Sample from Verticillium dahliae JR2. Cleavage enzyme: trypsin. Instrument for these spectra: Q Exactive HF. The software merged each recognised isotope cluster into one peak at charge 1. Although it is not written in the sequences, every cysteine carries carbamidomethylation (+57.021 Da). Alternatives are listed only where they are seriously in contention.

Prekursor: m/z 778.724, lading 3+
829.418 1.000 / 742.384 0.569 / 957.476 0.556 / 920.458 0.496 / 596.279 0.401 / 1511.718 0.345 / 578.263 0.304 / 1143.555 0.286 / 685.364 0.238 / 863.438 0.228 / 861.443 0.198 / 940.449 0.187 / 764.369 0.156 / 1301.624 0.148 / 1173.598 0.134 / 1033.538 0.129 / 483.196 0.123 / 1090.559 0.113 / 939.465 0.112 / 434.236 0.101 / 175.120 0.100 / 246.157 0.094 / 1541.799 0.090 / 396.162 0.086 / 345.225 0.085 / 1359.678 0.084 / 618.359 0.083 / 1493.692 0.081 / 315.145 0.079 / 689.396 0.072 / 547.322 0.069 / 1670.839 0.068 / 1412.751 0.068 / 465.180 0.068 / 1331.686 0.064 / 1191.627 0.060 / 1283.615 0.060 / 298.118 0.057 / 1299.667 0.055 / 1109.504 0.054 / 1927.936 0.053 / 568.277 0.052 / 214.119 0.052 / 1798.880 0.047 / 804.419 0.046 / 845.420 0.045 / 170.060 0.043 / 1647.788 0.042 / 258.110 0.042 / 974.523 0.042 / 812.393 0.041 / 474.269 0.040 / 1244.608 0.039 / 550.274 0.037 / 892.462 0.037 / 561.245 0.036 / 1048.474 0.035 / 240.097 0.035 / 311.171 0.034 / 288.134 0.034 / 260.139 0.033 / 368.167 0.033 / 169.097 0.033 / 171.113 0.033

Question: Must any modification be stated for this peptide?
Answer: No.

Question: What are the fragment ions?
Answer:
175.120	y1
246.157	y2
345.225	y3
474.269	y4
685.364	y6
742.384	y7
829.418	y8
957.476	y9
1143.555	y10
1244.608	y11
1301.624	y12
396.162	b4
483.196	b5
596.279	b6
764.369	b8
863.438	b9
920.458	b10
1033.538	b11
1090.559	b12
812.393	y8-NH3
939.465	y9-H2O
940.449	y9-NH3
1283.615	y12-H2O
861.443	y17-NH3 2+
465.180	b5-H2O
578.263	b6-H2O
845.420	b9-H2O
1173.598	b13-H2O
1359.678	b14-H2O
368.167	a4
892.462	a10
169.097	int. PA
171.113	int. AV
260.139	int. TW-CO
288.134	int. TW
315.145	int. WQ

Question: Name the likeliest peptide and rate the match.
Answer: {"NSGHSIPAVGLGTWQSGPNEVAR": "very high, 99%"}